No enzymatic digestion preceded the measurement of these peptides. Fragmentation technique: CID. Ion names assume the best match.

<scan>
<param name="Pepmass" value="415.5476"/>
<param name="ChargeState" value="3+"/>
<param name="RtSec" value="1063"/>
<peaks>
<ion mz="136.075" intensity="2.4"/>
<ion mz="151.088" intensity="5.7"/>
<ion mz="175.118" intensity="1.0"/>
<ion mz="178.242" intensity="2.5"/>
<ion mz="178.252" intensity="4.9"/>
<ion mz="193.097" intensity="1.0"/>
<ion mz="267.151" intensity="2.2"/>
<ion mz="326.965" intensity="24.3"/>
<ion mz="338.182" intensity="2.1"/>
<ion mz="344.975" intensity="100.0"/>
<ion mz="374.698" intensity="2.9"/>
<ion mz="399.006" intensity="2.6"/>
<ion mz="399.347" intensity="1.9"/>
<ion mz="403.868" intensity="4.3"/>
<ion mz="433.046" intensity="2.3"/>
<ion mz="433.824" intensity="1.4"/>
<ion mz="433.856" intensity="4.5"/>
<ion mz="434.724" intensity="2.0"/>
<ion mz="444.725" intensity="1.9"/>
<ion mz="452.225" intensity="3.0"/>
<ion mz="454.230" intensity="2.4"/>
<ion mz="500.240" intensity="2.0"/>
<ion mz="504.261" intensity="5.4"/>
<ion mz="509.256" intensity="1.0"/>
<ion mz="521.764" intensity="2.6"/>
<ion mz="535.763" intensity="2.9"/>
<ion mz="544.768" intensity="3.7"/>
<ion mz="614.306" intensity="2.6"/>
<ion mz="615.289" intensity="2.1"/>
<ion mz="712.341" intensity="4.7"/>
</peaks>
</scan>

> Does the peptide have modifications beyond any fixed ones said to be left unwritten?
No, nothing to report.

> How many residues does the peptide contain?
9 residues in total.

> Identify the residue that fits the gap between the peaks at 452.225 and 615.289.
Gap 163.064: tyrosine (Y), residue mass 163.063.

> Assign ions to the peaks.
175.118 (y1); 338.182 (y2); 452.225 (y3); 615.289 (y4); 712.341 (y5); 434.724 (y6(2+)); 267.151 (b4(2+)); 454.230 (b7(2+)); 535.763 (b8(2+)); 504.261 (y7-17(2+)); 193.097 (a2); 136.075 (immonium Y)

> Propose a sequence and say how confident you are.
* GYRRPYNYR | 0.99